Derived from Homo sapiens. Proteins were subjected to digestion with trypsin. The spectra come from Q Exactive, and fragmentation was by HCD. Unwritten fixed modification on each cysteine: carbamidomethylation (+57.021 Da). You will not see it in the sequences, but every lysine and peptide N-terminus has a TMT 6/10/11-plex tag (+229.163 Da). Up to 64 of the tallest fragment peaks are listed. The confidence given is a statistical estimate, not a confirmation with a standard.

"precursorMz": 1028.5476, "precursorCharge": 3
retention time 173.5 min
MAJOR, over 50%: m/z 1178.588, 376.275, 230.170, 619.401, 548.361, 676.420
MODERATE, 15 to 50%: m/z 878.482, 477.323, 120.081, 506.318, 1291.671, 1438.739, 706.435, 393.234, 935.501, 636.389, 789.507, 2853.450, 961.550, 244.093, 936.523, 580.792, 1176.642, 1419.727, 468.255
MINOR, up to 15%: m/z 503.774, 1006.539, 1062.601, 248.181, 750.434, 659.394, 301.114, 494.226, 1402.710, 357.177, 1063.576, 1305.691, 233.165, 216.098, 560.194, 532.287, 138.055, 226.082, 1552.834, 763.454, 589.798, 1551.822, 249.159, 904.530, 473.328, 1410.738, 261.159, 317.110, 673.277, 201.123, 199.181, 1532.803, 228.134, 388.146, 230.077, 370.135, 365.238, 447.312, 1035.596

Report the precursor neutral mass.
Neutral mass: 3082.621 Da; formula: (m/z − 1.00728) × 3.

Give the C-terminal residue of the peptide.
The residue is lysine (K).

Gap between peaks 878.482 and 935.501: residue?
Between the peaks lies a gap of 57.019, matching glycine (G), for which the residue mass is 57.021.

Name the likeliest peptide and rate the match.
YILSGDGAGDLFIINENTGDIQATK
Posterior probability: 99%
Close rivals: none

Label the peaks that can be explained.
376.275 y1 +K, 477.323 y2 +T, 548.361 y3 +A, 676.420 y4 +Q, 789.507 y5 +I, 904.530 y6 +D, 961.550 y7 +G, 1062.601 y8 +T, 1176.642 y9 +N, 1305.691 y10 +E, 1419.727 y11 +N, 1532.803 y12 +I, 393.234 b1 +Y, 506.318 b2 +I, 619.401 b3 +L, 706.435 b4 +S, 763.454 b5 +G, 878.482 b6 +D, 935.501 b7 +G, 1006.539 b8 +A, 1178.588 b10 +GD, 1291.671 b11 +L, 1438.739 b12 +F, 1551.822 b13 +I, 659.394 y4-NH3, 1402.710 y11-NH3, 365.238 a1, 1410.738 a12, 201.123 internal-LS, 216.098 internal-NT, 226.082 internal-NE-H2O, 228.134 internal-IN, 230.077 internal-GDG, 233.165 internal-LF-CO, 244.093 internal-NE, 261.159 internal-LF, 301.114 internal-GDGA, 317.110 internal-SGDG, 357.177 internal-INE, 388.146 internal-NTGD, 120.081 immonium F, 230.170 intact tag, 1552.834 b13 13C

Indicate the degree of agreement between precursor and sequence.
Error -0.6 ppm vs. calculated m/z 1028.5482.